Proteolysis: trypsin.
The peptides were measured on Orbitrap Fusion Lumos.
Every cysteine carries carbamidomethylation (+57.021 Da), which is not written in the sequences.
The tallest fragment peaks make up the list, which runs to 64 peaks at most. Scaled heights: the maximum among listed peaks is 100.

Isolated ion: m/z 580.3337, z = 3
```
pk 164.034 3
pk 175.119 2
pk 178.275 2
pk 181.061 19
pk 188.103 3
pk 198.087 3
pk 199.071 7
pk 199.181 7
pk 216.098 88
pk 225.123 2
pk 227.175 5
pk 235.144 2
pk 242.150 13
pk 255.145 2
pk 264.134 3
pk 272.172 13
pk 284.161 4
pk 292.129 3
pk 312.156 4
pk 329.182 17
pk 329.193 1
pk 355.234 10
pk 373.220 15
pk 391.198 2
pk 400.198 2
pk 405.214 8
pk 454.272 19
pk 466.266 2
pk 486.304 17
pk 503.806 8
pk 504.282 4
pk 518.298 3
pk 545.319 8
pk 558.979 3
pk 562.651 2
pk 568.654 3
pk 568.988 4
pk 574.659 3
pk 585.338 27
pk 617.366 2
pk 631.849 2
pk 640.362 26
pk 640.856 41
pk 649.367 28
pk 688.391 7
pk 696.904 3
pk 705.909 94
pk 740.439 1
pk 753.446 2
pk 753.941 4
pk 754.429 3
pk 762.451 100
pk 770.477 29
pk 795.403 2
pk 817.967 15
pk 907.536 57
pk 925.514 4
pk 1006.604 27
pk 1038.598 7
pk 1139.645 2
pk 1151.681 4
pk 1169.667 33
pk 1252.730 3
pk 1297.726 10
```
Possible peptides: {"SQLLQLRTQ[Deamidated]RPLER": 0.50, "SQLLQLR[Deamidated]TQRPLER": 0.15}
The peaks do not settle the modification site.
Neutral mass: 1737.979 Da
Assigned peaks under the best match:
- 175.119: y1
- 188.103: a2
- 198.087: b2-H2O
- 199.071: b2-NH3
- 199.181: int(LL-CO)
- 216.098: b2
- 227.175: int(LL)
- 242.150: int(QL)
- 312.156: b3-NH3
- 329.182: b3
- 355.234: int(QLL)
- 574.659: parent-NH3(3+)
- 585.338: y9(2+)
- 640.362: y10-H2O(2+)
- 640.856: y10-NH3(2+)
- 649.367: y10(2+)
- 696.904: y11-H2O(2+)
- 705.909: y11(2+)
- 753.446: y12-H2O(2+)
- 753.941: y12-NH3(2+)
- 762.451: y12(2+)
- 817.967: y13-NH3(2+)
- 1169.667: y9
- 1297.726: y10